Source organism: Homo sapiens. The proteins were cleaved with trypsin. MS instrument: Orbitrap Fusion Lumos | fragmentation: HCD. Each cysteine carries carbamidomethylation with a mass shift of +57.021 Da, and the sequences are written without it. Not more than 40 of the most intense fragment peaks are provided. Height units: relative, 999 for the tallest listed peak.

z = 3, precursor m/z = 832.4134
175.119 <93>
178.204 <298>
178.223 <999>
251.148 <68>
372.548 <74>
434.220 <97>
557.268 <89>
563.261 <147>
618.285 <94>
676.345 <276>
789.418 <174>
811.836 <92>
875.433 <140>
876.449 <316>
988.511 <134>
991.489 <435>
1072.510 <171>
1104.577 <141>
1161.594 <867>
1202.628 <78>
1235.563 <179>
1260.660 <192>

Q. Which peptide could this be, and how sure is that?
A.
1. NEK(+114.04)APVDFGYVGIDSILEQMR [0.99]

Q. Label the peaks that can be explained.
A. 175.119 -> y1+; 434.220 -> y3+; 563.261 -> y4+; 676.345 -> y5+; 789.418 -> y6+; 876.449 -> y7+; 991.489 -> y8+; 1104.577 -> y9+; 1161.594 -> y10+; 1260.660 -> y11+; 557.268 -> b4+; 1072.510 -> b9+; 1235.563 -> b10+; 618.285 -> b10++

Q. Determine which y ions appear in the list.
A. y1, y3, y4, y5, y6, y7, y8, y9, y10 and y11.

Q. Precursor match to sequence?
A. The mass error is +0.9 ppm, as the calculated m/z is 832.4127.

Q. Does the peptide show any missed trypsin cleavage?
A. Missed cleavages: none.

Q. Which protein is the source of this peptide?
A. Septin-9 (SEPTIN9, Q9UHD8), residues 269 to 289.